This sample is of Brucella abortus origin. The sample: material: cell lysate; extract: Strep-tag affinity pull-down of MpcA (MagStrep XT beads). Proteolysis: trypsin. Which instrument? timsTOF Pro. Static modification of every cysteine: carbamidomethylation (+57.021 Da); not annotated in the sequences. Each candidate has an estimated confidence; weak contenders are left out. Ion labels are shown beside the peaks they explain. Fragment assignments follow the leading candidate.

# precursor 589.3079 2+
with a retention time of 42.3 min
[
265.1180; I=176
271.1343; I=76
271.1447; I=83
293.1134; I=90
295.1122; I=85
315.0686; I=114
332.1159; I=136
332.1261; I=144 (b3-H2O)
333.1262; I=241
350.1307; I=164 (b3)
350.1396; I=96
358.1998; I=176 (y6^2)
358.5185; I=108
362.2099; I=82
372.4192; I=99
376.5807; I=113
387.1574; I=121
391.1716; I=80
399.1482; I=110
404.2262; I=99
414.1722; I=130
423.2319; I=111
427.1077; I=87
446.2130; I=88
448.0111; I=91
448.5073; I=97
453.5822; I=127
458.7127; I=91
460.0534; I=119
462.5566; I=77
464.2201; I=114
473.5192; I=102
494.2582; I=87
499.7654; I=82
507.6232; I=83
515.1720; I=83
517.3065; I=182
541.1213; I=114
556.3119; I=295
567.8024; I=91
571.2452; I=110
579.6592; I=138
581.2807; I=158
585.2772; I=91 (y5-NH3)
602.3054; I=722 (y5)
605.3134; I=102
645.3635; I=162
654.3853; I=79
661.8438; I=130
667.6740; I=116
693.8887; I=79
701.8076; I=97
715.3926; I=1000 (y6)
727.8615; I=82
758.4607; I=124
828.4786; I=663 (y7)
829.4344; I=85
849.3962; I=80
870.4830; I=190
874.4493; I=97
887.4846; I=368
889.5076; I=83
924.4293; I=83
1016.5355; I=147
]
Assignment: DSFILPCLGR, probability 90%
Modifications: only the fixed ones | Formula: C52H84N14O15S | Intensity explained: 31% | Cleavages seen: 3 of 9 | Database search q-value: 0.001 | From protein: Oxidoreductase, molybdopterin-binding, hypothetical (BruAb2_0314, Q579D7) | Protein positions: 508-517 | Taxon: Brucella abortus | Neutral mass: 1176.601 Da | Order not shown by the fragments: D1-F3, P6-R10